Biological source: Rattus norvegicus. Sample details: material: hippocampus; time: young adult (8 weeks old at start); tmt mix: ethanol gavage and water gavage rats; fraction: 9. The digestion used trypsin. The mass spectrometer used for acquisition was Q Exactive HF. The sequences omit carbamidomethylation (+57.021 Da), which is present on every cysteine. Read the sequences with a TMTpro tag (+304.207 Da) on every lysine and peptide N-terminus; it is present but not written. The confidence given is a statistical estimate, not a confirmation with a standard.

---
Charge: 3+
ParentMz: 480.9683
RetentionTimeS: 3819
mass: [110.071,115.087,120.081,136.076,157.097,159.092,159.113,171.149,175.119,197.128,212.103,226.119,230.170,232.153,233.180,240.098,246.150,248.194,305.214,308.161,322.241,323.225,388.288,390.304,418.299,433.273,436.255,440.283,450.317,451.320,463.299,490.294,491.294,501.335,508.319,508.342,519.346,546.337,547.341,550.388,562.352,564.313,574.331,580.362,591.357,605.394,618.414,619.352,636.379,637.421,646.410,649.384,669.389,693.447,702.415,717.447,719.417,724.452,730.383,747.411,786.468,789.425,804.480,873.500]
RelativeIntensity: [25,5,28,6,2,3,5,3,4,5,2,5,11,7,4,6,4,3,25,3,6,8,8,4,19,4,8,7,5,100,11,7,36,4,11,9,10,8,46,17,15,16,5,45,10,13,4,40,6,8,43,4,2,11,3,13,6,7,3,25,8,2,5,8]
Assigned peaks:
305.21 → tag ion
390.30 → a1
418.30 → b1
451.32 → y1
519.35 → a2
547.34 → b2
550.39 → y2
618.41 → a3
637.42 → y3
646.41 → b3
717.45 → b4
724.45 → y4
786.47 → b5-H2O
804.48 → b5
873.50 → b6-H2O
Plausible peptides: {"IEVASSVK": 0.99}
PTMs: only the fixed ones
Calculated monoisotopic mass: 1439.8845 Da
Explained intensity: 40%
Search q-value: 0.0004
Order not fixed by the main ion series: none